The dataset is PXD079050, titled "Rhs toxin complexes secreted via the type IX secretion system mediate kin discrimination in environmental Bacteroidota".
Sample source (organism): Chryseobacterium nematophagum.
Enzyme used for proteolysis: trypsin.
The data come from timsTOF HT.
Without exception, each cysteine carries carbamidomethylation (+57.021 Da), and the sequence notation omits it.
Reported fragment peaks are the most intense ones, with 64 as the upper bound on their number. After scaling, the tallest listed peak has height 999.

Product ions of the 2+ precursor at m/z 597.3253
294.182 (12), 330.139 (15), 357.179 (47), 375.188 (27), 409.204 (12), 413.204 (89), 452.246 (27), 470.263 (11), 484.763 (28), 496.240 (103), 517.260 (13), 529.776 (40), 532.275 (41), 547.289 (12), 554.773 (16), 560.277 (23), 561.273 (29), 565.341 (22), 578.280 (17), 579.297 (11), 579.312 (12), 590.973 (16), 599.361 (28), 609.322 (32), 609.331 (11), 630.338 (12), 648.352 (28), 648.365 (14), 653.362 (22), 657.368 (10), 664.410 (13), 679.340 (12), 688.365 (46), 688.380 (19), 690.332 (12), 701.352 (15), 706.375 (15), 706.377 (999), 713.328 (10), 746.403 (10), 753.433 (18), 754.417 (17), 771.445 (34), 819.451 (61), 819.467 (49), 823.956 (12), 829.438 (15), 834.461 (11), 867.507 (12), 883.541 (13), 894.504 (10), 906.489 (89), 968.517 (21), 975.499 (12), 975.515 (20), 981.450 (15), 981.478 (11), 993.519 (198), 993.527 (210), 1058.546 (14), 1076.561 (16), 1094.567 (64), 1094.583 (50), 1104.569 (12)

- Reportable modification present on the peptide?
  Modifications to report: none.

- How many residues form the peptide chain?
  Residues: 11.

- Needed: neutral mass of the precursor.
  Using (m/z − 1.00728) × 2, the mass is 1192.636 Da.

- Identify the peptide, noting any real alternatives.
  VTSSIPLSDFK
Reliability: 0.99
Could also be: none

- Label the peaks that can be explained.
  294.182 y2 +FK, 409.204 y3 +D, 496.240 y4 +S, 609.322 y5 +L, 706.377 y6 +P, 819.467 y7 +I, 906.489 y8 +S, 993.527 y9 +S, 1094.567 y10 +T, 375.188 b4, 688.365 y6-H2O, 975.515 y9-H2O, 1076.561 y10-H2O, 357.179 b4-H2O, 470.263 b5-H2O, 413.204 int(PLSD)

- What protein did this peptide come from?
  T9SS C-terminal target domain-containing protein (D1631_04930, A0A3M7TCW8), residues 196 to 206; the same sequence is also encoded elsewhere (other genes: 1).

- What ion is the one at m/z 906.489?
  What appears at m/z 906.489 is y8, namely the last 8 residues (SIPLSDFK), charge 1+.